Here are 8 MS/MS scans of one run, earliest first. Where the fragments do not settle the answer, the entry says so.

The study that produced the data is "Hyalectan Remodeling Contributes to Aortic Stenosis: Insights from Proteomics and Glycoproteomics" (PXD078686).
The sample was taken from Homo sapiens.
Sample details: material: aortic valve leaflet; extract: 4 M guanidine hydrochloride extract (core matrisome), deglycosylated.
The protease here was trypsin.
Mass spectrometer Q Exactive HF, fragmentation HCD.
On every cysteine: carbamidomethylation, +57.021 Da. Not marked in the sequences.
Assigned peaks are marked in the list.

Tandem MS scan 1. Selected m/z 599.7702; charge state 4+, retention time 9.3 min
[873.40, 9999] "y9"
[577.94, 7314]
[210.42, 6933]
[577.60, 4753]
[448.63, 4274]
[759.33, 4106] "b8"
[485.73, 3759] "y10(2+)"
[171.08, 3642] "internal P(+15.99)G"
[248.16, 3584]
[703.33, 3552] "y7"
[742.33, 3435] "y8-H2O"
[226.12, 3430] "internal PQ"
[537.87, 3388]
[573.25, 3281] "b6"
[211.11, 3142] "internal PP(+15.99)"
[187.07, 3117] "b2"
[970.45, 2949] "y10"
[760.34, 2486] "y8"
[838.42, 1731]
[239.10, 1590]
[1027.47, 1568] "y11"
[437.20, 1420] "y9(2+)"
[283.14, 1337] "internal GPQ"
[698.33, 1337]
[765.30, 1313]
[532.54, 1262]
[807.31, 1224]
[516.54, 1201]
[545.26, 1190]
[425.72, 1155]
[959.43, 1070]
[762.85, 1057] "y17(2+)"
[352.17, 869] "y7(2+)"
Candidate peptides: {"GESGNKGEP(+15.99)GSAGPQGPP(+15.99)GPSGEEGK": 0.40, "none of these": 0.60}

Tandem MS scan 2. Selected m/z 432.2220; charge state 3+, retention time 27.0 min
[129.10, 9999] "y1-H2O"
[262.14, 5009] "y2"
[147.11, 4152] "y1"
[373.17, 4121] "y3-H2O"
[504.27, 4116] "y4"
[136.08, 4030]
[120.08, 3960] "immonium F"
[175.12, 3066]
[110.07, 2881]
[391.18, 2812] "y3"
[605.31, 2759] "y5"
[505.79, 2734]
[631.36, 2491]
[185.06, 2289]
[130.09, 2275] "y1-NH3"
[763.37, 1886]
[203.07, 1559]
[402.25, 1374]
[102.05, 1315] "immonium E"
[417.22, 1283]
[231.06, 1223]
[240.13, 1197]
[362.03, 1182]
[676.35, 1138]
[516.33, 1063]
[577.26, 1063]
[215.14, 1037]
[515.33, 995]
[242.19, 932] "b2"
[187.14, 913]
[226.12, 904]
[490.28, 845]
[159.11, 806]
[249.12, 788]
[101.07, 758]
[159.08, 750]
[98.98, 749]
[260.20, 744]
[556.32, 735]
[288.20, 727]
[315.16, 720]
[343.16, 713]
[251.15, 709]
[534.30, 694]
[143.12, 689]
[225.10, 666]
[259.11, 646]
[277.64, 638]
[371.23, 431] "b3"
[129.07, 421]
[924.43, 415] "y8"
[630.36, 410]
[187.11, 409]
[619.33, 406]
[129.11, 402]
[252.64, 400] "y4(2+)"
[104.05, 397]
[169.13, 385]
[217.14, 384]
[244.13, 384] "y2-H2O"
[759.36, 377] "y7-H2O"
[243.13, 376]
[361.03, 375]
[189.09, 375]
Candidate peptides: {"LKEFGN(+0.98)TLEDK": 0.95}
Chemical formula: C57H91N13O21; Theoretical neutral mass: 1293.6452 Da; Intensity explained: 46%; Source protein: Apolipoprotein C-I (APOC1, P02654)

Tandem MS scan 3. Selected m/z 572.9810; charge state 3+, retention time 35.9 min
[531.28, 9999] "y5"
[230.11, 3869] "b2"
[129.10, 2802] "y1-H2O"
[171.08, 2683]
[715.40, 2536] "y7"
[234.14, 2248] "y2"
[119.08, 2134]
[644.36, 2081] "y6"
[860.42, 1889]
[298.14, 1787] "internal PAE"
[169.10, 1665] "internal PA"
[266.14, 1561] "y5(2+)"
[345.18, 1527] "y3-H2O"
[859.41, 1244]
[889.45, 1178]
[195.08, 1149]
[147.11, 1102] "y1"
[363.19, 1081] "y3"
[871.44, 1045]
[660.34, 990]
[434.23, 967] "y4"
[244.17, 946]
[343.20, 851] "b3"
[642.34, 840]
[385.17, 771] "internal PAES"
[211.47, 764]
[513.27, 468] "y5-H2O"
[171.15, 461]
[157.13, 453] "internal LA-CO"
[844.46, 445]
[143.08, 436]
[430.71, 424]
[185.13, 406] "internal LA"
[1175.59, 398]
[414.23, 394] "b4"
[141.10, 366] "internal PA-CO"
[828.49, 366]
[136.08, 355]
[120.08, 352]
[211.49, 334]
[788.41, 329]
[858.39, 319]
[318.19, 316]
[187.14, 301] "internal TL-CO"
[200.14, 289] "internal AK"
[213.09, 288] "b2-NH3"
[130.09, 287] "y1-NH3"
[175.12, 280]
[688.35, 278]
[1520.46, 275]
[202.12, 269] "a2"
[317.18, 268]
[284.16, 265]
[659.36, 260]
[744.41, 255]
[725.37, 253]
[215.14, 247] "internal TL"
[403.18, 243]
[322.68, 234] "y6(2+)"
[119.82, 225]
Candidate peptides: {"TQLAKN(+0.98)ETLALPAESK as its M+2 isotope": 0.85, "none of these": 0.15}
Chemical formula: C74H127N19O27; Theoretical neutral mass: 1713.9149 Da; Intensity explained: 64%; Source protein: Target of Nesh-SH3 (ABI3BP, Q7Z7G0)

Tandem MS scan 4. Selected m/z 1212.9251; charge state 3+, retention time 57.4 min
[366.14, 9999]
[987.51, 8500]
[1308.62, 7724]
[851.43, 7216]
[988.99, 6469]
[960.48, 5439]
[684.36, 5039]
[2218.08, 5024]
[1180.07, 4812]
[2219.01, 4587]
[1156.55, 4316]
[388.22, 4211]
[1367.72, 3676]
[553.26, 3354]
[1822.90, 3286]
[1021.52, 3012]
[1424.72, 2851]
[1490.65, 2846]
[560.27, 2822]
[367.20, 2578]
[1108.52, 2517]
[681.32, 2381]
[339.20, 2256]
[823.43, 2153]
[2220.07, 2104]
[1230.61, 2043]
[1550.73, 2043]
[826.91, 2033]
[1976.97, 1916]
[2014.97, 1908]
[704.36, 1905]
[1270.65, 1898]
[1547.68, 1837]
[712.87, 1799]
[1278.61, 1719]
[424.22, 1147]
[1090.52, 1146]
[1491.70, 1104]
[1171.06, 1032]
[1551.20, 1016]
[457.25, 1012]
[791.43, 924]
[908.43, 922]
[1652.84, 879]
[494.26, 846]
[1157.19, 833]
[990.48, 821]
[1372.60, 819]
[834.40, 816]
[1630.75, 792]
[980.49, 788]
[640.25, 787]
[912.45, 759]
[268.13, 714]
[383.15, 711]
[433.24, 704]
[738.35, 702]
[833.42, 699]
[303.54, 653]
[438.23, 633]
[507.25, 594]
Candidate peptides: no reliable match

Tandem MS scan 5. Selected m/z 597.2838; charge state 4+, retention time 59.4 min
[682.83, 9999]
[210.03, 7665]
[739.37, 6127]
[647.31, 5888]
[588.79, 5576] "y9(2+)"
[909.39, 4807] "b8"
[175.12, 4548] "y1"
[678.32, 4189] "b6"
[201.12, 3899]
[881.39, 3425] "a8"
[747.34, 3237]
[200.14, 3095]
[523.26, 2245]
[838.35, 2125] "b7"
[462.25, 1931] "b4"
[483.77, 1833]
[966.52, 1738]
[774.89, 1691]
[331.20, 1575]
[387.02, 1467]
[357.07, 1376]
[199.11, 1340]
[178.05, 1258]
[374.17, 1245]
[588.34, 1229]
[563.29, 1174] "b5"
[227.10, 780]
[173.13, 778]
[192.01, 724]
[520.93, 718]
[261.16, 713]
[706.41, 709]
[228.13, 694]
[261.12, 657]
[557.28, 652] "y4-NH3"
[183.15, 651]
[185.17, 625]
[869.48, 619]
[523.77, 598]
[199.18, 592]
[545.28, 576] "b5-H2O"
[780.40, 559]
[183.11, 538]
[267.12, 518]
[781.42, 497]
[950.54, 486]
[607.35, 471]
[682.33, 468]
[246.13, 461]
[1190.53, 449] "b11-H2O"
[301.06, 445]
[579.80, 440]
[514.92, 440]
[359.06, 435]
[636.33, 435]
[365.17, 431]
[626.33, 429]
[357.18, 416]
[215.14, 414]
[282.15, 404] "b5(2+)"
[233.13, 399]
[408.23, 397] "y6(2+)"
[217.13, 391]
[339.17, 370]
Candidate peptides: {"RGTFTDCALAN(+0.98)MTEQIRQDR as its M+2 isotope": 0.80, "RGTFTDCALANMTEQIRQDR as its M+3 isotope": 0.05, "none of these": 0.15}
The extra dalton could be deamidation or an isotope peak.
Source protein: Collagen alpha-2(VI) chain (COL6A2, P12110)

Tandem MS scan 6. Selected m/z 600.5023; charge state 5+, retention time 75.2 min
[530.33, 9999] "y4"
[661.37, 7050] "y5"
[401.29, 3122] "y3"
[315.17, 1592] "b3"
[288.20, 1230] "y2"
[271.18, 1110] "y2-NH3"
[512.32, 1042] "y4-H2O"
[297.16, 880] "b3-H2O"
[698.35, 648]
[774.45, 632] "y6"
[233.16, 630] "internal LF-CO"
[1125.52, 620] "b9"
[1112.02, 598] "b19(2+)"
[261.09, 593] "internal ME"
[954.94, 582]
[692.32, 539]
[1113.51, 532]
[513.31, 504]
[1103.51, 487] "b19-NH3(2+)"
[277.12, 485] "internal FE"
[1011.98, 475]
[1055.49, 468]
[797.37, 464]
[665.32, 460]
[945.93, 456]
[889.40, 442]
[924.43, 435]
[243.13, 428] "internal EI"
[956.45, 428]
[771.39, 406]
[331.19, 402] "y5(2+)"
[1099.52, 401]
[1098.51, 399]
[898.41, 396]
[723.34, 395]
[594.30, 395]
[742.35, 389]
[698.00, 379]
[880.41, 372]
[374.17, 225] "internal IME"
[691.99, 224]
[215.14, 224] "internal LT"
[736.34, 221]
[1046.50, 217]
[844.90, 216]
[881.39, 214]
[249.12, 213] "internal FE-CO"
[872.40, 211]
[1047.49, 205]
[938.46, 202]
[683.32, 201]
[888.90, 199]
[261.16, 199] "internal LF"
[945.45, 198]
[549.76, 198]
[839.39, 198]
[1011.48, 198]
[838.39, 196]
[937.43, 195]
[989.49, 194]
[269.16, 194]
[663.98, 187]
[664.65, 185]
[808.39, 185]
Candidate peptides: {"NSLFEYQKN(+0.98)NKDSHSLTTNIMEILR as its M+2 isotope": 0.40, "NSLFEYQ(+0.98)KNNKDSHSLTTNIMEILR as its M+2 isotope": 0.30, "NSLFEYQKNN(+0.98)KDSHSLTTNIMEILR as its M+2 isotope": 0.10, "NSLFEYQKNNKDSHSLTTN(+0.98)IMEILR as its M+2 isotope": 0.05}
Source protein: Fibrinogen alpha chain (FGA, P02671)

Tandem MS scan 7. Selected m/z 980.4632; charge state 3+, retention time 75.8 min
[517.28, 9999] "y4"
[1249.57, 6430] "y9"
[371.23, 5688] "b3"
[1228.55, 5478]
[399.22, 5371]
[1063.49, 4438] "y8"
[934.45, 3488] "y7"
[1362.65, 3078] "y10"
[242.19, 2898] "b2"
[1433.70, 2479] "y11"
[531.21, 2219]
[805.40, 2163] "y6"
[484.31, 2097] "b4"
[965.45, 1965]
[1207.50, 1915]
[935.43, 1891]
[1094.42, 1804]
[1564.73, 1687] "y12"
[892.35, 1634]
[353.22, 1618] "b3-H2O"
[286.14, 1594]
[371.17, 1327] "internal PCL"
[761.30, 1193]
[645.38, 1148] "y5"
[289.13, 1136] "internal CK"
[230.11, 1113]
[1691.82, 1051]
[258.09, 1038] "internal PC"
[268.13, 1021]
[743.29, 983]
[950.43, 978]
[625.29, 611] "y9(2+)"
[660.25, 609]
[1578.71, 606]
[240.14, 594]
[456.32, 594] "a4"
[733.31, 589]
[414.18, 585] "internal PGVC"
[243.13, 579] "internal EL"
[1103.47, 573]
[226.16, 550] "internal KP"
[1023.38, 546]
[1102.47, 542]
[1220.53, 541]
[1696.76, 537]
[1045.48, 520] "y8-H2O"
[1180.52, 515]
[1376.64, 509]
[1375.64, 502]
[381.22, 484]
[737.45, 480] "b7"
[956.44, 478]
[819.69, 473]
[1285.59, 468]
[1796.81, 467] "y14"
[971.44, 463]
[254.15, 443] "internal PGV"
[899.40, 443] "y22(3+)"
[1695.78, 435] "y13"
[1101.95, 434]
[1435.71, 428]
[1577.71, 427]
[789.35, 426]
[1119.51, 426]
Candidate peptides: {"LKELPGVCN(+0.98)ETMMALWEECKPCLK as its M+2 isotope": 0.65, "LKELPGVCNETMMALWEECKPCLK as its M+3 isotope": 0.20}
The extra dalton could be deamidation or an isotope peak.
Source protein: Clusterin (CLU, P10909)

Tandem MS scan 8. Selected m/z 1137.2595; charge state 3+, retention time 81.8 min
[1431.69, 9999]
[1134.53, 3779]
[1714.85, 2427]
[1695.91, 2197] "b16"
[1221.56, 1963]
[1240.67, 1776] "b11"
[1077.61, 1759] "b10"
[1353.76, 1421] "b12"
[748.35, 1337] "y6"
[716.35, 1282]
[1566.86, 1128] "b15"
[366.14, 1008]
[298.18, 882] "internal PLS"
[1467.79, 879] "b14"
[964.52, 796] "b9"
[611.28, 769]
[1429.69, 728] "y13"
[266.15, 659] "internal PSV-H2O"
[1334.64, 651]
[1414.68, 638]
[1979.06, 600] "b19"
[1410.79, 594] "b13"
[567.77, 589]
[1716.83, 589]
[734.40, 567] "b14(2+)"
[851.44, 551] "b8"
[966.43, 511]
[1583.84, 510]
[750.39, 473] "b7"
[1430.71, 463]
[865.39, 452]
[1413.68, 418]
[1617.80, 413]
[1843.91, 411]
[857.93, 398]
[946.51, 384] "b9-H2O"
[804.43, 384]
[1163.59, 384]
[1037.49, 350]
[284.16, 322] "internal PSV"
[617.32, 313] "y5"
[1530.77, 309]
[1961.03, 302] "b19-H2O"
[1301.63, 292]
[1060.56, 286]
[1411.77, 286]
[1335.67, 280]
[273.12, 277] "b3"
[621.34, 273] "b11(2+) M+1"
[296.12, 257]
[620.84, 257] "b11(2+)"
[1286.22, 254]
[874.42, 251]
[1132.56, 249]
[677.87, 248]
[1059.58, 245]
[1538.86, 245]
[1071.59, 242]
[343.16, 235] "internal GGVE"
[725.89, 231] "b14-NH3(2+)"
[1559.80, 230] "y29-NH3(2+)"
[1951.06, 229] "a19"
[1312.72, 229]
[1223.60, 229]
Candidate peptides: {"SQGLNLHTLLYLGGVEPSVPLSPATN(+0.98)MSAHFR as its M+2 isotope": 0.85, "none of these": 0.15}
Chemical formula: C152H239N41O46S; Theoretical neutral mass: 3406.7344 Da; Intensity explained: 38%; Source protein: Basement membrane-specific heparan sulfate proteoglycan core protein (HSPG2, P98160)